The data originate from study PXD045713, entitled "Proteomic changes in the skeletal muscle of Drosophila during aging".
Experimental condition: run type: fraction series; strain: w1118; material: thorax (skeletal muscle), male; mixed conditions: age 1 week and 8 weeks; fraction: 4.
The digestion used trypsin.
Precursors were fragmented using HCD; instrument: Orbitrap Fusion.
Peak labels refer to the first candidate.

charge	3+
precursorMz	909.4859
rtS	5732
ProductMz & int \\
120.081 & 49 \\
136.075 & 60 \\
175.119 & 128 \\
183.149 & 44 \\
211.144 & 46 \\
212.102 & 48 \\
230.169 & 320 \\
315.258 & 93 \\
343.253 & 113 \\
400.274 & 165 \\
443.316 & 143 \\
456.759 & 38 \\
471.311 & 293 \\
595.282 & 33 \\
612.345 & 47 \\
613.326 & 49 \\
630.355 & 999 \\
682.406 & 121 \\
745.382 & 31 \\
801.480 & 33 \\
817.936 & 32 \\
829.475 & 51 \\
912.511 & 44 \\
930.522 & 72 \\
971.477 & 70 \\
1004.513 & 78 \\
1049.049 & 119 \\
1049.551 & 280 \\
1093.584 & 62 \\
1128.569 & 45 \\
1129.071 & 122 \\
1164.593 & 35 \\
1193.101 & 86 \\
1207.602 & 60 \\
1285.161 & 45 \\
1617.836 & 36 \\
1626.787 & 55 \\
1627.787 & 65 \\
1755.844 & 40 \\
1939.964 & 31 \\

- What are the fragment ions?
  120.081 -> imm(F), 136.075 -> imm(Y), 175.119 -> y1, 183.149 -> internal PL-CO, 211.144 -> internal PL, 212.102 -> internal PN, 230.169 -> intact tag, 315.258 -> a1, 343.253 -> b1, 400.274 -> b2, 443.316 -> a3, 471.311 -> b3, 595.282 -> internal PRPED, 612.345 -> y6-H2O, 613.326 -> y6-NH3, 630.355 -> y6, 682.406 -> b5, 745.382 -> y7, 801.480 -> a6, 829.475 -> b6, 912.511 -> b7-H2O, 930.522 -> b7, 971.477 -> y9, 1049.049 -> b17++, 1049.551 -> b17++ isotope, 1093.584 -> b8, 1128.569 -> y20++, 1207.602 -> y11-NH3

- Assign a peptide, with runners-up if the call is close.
  (tmt)-LGAPNFTYPLAQPRPEDPLSSAR (confidence 99%)

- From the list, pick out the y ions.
  y1, y6, y7, y9 and y20.